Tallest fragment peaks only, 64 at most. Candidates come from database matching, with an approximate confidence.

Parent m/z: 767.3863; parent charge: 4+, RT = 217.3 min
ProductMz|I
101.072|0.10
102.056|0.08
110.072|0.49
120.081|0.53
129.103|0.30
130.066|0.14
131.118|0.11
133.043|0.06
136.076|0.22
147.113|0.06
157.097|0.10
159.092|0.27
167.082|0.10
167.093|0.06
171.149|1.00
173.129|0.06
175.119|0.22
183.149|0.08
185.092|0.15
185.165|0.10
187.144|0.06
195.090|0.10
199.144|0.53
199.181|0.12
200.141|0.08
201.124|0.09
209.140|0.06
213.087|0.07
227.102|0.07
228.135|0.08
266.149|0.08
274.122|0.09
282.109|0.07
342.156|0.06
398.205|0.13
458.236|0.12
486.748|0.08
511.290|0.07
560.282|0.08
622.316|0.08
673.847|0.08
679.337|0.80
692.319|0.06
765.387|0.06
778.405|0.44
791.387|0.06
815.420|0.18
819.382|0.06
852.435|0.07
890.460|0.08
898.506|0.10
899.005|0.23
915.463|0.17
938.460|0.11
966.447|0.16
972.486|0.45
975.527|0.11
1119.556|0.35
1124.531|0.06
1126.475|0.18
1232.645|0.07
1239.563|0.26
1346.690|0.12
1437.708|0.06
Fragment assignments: 110.072 imm H | 120.081 imm F | 129.103 internal VG-28 | 133.043 imm C(cam) | 157.097 internal VG | 159.092 imm W | 167.082 internal PS-18 | 167.093 internal GH-28 | 171.149 a2 | 175.119 y1 | 185.092 internal PS | 195.090 internal GH | 199.144 b2 | 200.141 internal NL-28 | 213.087 internal DP | 228.135 internal NL | 274.122 internal LC(cam) | 342.156 internal FGH | 398.205 internal PSVN | 458.236 y9(2+) | 486.748 y10(2+) | 511.290 internal PSVNL | 560.282 y11(2+) | 622.316 y6 | 673.847 y13(2+) | 679.337 y7 | 778.405 y8 | 815.420 y16(2+) | 890.460 b7 | 915.463 y9 | 972.486 y10 | 1119.556 y11 | 1232.645 y12 | 1346.690 y13 | 1437.708 b11
Proposed peptide: VVLC(cam)FDRVFWDPSVNLFGHVGSTTASR, probability 90%
Precursor error: -0.7 ppm; Precursor neutral mass: 3065.516 Da; Residues whose order the peaks leave open: L3-R7, V8-D11, P12-V14, S22-S26

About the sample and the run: Sample organism: Homo sapiens. The sample: material: peripheral blood mononuclear cells; treatment: inflammatory stimulation; extract: nuclear proteins; method: Q Exactive LC-MS/MS. Proteins were subjected to digestion with trypsin. MS/MS fragmentation: HCD.